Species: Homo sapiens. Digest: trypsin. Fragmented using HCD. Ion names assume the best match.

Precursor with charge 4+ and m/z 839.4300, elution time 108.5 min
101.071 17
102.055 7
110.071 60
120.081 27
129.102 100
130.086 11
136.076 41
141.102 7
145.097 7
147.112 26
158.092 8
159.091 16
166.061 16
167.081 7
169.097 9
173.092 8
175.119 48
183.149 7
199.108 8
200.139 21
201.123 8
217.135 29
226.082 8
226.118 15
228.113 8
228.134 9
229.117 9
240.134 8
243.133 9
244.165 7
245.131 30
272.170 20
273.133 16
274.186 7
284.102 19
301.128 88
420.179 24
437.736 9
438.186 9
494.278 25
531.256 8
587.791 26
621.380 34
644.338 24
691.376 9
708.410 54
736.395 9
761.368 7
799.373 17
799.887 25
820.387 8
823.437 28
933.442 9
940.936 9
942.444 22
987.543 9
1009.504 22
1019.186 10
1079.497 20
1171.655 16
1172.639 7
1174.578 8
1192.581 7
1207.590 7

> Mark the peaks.
175.119 is y1 +R, 274.186 is y2 +V, 621.380 is y5 +PHI, 708.410 is y6 +S, 823.437 is y7 +D, 820.387 is y13 2+, 942.444 is y15 2+ +PF, 301.128 is b2 +YH, 438.186 is b3 +H, 933.442 is b8, 531.256 is b9 2+ +Q, 1174.578 is b10 +L, 587.791 is b10 2+, 644.338 is b11 2+ +L, 736.395 is b13 2+ +IA, 158.092 is y1-NH3, 420.179 is b3-H2O, 273.133 is a2, 141.102 is internal-AP-CO, 169.097 is internal-AP, 226.118 is internal-PQ, 101.071 is Q immonium, 102.055 is E immonium, 110.071 is H immonium, 120.081 is F immonium, 136.076 is Y immonium, 159.091 is W immonium

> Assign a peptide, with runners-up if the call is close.
#1 YHHGNRAPQLLIAPFKEEDEWDSPHIVR [0.90]

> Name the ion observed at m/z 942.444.
The identity of the m/z 942.444 peak is y15 2+: the last 15 residues (PFKEEDEWDSPHIVR), charge 2+.

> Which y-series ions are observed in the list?
y1, y2, y5, y6, y7, y13 and y15.